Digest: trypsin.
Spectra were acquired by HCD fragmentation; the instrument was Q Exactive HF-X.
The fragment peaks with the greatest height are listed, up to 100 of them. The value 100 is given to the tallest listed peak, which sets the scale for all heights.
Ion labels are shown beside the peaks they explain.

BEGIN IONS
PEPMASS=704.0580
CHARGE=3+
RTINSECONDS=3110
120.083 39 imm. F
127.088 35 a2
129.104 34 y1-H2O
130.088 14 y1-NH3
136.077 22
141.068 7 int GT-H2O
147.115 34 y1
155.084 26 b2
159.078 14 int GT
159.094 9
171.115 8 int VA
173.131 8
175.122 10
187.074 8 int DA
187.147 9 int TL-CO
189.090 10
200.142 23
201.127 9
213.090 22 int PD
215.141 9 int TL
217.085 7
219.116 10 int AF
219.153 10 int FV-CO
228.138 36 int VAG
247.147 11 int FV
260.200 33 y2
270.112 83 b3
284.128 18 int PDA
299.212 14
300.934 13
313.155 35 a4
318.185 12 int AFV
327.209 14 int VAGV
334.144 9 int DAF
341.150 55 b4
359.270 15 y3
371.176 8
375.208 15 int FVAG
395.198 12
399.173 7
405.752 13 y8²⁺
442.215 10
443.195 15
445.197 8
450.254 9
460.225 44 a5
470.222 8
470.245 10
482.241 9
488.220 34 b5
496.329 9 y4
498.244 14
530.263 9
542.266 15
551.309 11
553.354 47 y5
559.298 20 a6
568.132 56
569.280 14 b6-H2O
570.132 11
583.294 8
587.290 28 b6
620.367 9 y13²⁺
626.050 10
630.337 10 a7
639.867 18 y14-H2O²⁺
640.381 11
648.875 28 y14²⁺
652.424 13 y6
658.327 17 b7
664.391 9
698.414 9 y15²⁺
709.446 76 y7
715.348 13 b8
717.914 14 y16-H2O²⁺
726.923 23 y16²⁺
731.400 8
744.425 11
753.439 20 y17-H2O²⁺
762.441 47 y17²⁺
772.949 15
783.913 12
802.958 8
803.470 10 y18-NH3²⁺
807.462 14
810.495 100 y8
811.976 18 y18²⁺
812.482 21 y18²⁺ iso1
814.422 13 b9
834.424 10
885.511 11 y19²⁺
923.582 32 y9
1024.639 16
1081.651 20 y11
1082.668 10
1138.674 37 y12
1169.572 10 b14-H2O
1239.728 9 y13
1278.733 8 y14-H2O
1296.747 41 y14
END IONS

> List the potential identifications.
{"GPDAFVAGVGTGGTLTGVGHVLK": "confident, 99%"}